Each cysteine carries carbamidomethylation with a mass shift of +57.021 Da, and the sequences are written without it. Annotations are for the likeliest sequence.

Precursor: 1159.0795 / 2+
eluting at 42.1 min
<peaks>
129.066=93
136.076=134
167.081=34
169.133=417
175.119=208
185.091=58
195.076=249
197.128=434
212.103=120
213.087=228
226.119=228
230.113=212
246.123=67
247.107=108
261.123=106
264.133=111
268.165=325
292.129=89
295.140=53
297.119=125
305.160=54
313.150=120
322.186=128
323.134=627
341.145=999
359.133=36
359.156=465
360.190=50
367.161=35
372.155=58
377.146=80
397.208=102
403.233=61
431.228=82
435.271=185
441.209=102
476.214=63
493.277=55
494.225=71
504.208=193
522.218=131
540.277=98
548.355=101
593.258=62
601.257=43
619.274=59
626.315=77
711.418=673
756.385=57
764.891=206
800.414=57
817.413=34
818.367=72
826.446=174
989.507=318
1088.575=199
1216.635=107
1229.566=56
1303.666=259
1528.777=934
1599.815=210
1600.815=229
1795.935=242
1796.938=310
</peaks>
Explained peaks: 175.119 = y1, 322.186 = y2, 435.271 = y3, 548.355 = y4, 711.418 = y5, 826.446 = y6, 989.507 = y7, 1088.575 = y8, 1216.635 = y9, 1303.666 = y10, 1528.777 = y12, 764.891 = y12(2+), 1599.815 = y13, 800.414 = y13(2+), 1795.935 = y15, 359.156 = b3, 522.218 = b4, 619.274 = b5, 305.160 = y2-17, 756.385 = y12-17(2+), 213.087 = b2-18, 341.145 = b3-18, 504.208 = b4-18, 601.257 = b5-18, 494.225 = a4, 169.133 = int. PV-28, 197.128 = int. PV, 212.103 = int. TQ-18, 226.119 = int. PQ, 230.113 = int. TQ, 261.123 = int. YP, 264.133 = int. QY-28, 268.165 = int. PVA, 292.129 = int. QY, 295.140 = int. PQS-18, 313.150 = int. PQS, 360.190 = int. YPV, 431.228 = int. YPVA, 441.209 = int. PQSQ, 493.277 = int. PVAPQ, 540.277 = int. PQSQV, 136.076 = imm(Y), 1600.815 = y13 13C, 1796.938 = y15 13C
Interpretation: ETQYPVAPQSQVYDYILFR
Assignment confidence: 99%
PTMs: none
Monoisotopic mass: 2316.1426 Da
Intensity explained: 82%
Bonds covered: 15 of 18
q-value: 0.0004
Measured neutral mass: 2316.144 Da
Order not fixed by the main ion series: E1-Q3, P8-Q9

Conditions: Cleaved with trypsin. What were the spectra measured on? Orbitrap Fusion.